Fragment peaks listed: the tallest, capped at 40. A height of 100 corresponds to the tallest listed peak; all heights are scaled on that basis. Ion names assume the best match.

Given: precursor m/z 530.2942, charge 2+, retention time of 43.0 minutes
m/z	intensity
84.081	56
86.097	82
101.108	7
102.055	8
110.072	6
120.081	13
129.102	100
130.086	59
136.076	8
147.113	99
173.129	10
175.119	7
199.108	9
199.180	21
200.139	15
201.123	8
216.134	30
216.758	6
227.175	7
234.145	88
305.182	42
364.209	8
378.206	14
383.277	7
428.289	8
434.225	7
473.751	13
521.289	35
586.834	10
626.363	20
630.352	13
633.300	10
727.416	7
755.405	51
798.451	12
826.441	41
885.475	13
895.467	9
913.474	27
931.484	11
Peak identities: 84.081 imm. K-NH3 | 86.097 imm. L/I | 101.108 imm. K | 102.055 imm. E | 129.102 y(1)-H2O | 130.086 y(1)-NH3 | 147.113 y(1) | 199.180 a(2) | 216.134 y(2)-H2O | 227.175 b(2) | 234.145 y(2) | 305.182 y(3) | 378.206 b(6)(2+) | 383.277 b(3) | 434.225 y(4) | 473.751 y(8)(2+) | 521.289 p-H2O(2+) | 626.363 b(5) | 755.405 b(6) | 798.451 a(7) | 826.441 b(7) | 885.475 a(8) | 895.467 b(8)-H2O | 913.474 b(8)
Assignment: ILRNEEASK
Conf.: 99%
Competing matches: none
Mods: none
Elemental formula: C44H78N14O16
Calculated mass: 1058.5720 Da
Error: +1.7 ppm
Explained intensity: 85%
Backbone bonds with an ion: 7 of 8
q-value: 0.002
Taxon: Mus musculus
Neutral mass: 1058.574 Da
Order not fixed by the main ion series: N4-E5

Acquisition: The sample comes from Mus musculus. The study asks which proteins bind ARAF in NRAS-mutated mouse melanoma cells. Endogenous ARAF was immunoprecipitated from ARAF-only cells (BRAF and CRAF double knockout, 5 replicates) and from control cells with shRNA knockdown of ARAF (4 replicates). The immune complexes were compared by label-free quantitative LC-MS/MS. The sample: strain: NRAS-mutated mouse melanoma cells; material: cultured melanoma cells; medium: HAM F-12 with 10% fetal bovine serum; extract: anti-ARAF immunoprecipitation, on-bead tryptic digest. Proteolysis: trypsin. Fragmentation was carried out by HCD, with Q Exactive HF-X as the instrument.